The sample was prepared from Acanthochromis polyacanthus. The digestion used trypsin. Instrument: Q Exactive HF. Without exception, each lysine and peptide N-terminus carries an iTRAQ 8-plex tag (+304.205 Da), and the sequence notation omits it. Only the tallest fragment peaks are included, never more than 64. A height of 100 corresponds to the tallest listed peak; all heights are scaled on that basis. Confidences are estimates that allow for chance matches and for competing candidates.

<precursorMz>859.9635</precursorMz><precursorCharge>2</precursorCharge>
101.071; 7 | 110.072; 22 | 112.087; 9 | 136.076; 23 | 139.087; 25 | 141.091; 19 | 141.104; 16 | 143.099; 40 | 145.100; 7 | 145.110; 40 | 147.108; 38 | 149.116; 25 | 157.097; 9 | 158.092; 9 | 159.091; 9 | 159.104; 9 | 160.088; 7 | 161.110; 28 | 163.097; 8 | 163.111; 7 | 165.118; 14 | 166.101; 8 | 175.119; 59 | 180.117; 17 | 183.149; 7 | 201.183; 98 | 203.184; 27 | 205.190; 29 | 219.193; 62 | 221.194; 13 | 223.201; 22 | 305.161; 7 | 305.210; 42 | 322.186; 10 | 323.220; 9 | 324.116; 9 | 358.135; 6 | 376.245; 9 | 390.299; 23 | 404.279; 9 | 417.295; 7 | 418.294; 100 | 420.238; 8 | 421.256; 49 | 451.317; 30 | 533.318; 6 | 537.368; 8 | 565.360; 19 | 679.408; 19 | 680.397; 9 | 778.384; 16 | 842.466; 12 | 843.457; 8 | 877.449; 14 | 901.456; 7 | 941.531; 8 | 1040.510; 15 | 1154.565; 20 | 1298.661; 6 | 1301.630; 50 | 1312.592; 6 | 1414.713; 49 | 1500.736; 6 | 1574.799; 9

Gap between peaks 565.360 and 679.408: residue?
A difference of 114.048 is observed; it matches asparagine (N), residue mass 114.043.

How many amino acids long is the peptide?
Its length is 11 residues.

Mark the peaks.
175.119 -> y1 +R | 322.186 -> y2 +F | 421.256 -> y3 +V | 778.384 -> y6 +NQD | 877.449 -> y7 +V | 1040.510 -> y8 +Y | 1154.565 -> y9 +N | 1301.630 -> y10 +F | 418.294 -> b1 +L | 565.360 -> b2 +F | 679.408 -> b3 +N | 842.466 -> b4 +Y | 941.531 -> b5 +V | 1298.661 -> b8 +NQD | 158.092 -> y1-NH3 | 305.161 -> y2-NH3 | 390.299 -> a1 | 537.368 -> a2 | 358.135 -> internal-NQD | 101.071 -> imm(Q) | 112.087 -> imm(R-NH3) | 136.076 -> imm(Y) | 305.210 -> cleaved tag

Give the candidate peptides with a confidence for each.
1. LFNYVNQDVFR [99%]

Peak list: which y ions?
y1, y2, y3, y6, y7, y8, y9 and y10.